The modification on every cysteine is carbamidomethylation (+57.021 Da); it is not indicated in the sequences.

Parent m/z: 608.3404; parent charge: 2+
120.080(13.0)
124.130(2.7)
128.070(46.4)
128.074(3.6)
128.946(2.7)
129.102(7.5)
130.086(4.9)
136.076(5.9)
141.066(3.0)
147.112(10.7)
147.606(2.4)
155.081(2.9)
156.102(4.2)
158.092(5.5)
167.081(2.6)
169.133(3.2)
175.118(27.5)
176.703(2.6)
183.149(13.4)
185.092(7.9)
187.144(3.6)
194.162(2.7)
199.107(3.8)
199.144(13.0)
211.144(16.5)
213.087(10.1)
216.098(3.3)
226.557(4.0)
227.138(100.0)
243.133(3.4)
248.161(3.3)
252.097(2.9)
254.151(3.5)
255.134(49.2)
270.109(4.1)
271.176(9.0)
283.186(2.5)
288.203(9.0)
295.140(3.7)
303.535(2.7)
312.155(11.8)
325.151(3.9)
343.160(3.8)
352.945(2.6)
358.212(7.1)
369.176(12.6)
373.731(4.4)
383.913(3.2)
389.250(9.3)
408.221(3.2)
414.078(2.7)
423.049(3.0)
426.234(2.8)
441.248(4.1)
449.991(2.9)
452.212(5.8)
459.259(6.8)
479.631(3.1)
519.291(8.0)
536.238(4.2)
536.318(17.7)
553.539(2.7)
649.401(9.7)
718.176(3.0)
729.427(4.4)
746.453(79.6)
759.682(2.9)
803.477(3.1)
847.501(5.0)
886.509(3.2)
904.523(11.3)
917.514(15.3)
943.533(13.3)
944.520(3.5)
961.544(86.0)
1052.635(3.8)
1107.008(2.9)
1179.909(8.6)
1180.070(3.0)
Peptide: (+26.02)-VEGGTPLFTLR (likely)
Measured neutral mass: 1214.666 Da
Assigned peaks:
- 120.08: imm. F
- 158.09: y1-NH3
- 175.12: y1
- 183.15: int. PL-CO
- 199.11: int. TP
- 211.14: int. PL
- 216.10: int. GGT
- 227.14: a2
- 255.13: b2
- 271.18: y2-NH3
- 288.20: y2
- 312.16: b3
- 358.21: int. PLF
- 369.18: b4
- 373.73: y6++
- 389.25: y3
- 452.21: b5-H2O
- 459.26: int. TPLF
- 519.29: y4-NH3
- 536.32: y4
- 649.40: y5
- 729.43: y6-NH3
- 746.45: y6
- 847.50: y7
- 886.51: y8-H2O
- 904.52: y8
- 943.53: y9-H2O
- 944.52: y9-NH3
- 961.54: y9

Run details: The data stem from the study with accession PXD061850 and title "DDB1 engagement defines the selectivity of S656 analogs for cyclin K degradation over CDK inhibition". The biological material was derived from Homo sapiens. Sample details: strain: OCI-AML5; material: cells. Protein cleavage by trypsin. Recorded with HCD fragmentation (instrument: Q Exactive HF).